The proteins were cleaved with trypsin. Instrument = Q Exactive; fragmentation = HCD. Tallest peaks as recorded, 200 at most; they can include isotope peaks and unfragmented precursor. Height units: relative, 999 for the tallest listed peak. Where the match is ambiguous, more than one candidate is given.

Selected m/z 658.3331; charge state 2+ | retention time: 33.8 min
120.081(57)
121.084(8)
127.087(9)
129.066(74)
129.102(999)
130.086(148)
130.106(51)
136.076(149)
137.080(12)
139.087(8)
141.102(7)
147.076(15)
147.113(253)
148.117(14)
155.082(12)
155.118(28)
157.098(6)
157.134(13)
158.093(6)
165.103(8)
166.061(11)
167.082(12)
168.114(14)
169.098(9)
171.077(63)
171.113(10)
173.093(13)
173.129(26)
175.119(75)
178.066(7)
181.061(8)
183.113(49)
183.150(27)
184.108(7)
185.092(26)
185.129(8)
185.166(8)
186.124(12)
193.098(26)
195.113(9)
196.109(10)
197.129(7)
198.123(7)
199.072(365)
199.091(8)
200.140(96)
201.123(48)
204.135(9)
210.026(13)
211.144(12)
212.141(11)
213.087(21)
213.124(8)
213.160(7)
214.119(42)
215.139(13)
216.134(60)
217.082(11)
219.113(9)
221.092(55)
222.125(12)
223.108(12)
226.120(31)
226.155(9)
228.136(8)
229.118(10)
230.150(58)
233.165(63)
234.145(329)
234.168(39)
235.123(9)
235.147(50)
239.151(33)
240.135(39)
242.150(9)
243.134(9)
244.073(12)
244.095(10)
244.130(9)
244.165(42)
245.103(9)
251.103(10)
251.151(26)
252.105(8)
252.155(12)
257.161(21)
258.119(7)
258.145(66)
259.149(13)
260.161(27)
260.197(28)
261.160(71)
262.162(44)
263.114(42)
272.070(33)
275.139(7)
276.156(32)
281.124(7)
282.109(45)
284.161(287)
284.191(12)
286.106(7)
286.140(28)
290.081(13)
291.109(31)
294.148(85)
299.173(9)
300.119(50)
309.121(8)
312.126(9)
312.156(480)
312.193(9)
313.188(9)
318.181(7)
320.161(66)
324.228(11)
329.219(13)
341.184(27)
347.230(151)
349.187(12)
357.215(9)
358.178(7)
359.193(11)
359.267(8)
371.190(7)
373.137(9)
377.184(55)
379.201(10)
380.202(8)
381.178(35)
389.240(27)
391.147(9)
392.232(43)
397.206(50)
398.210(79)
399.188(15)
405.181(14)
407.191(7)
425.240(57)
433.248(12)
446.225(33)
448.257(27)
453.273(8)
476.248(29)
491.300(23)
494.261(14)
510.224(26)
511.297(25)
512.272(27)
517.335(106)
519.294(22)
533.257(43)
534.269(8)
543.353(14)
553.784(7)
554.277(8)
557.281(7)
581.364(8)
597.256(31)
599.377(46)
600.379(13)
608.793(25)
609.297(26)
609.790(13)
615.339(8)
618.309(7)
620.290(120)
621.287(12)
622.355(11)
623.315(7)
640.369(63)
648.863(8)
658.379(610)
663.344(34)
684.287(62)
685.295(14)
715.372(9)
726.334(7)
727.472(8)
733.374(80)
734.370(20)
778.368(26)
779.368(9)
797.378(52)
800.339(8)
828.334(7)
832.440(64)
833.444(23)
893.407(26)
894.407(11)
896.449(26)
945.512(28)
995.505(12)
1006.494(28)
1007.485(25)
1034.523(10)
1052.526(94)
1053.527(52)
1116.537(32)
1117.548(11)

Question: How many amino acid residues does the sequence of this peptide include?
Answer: A total of 12 residues.

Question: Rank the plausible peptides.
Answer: AKGYVISSSEM[Oxidation]K (very high)

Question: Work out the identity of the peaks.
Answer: 129.102 [y1-H2O]; 147.113 [y1]; 136.076 [Imm-Y]; 130.086 [y1-NH3]; 620.290 [y6-CH4SO]; 200.140 [b2]; 1052.526 [y10-CH4SO]; 294.148 [y2]; 733.374 [y7-CH4SO]; 832.440 [y8-CH4SO]; 684.287 [y6]; 230.150 [y2-CH4SO]; 797.378 [y7]; 1053.527 [y10-CH4SO 13C]; 130.106 [y1-H2O 13C]; 183.113 [b2-NH3]; 533.257 [y5-CH4SO]; 240.135 [b3-NH3]; 239.151 [b3-H2O]; 446.225 [y4-CH4SO]; 1116.537 [y10]; 597.256 [y5]; 896.449 [y8]; 510.224 [y4]; 491.300 [a5]; 833.444 [y8-CH4SO 13C]; 519.294 [b5]; 257.161 [b3]; 399.188 [y7++]; 685.295 [y6 13C]; 148.117 [y1 13C]; 405.181 [y3-H2O]; 995.505 [y9-CH4SO]; 137.080 [Imm-Y 13C]; 621.287 [y6-CH4SO 13C]; 1117.548 [y10 13C]; 359.193 [y3-CH4SO]